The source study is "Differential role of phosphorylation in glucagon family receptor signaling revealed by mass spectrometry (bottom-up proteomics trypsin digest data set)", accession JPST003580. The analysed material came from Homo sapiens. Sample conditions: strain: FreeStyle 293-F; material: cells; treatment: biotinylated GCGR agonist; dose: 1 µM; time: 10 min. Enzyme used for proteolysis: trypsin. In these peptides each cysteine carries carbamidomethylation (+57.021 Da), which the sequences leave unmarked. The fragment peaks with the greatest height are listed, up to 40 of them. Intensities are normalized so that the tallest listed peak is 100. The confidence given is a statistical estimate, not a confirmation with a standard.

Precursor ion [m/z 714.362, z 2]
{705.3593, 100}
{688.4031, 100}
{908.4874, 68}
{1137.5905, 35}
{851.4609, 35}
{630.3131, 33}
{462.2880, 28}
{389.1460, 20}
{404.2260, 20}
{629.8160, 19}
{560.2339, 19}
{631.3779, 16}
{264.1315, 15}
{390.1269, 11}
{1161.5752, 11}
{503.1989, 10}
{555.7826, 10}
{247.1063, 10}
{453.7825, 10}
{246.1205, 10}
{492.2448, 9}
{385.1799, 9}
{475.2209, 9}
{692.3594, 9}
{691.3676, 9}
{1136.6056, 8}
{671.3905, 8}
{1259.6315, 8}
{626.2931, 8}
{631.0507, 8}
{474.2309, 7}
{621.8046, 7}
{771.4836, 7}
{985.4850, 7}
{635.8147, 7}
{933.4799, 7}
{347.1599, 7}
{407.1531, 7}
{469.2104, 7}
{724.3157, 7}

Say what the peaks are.
y5 631.38
y6 688.40
y7 851.46
y8 908.49
y10 1136.61
b3 407.15
b3-H2O 389.15
b3-NH3 390.13
b5-NH3 560.23
a2 264.13
prec-H2O++ 705.36

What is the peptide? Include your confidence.
QYDLGYGTLLER (99%)

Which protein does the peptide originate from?
Plasminogen receptor (KT) (PLGRKT, Q9HBL7), residues 94 to 105.

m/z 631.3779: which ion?
Ion y5 is the peak at m/z 631.3779: the last 5 residues (TLLER), charge 1+.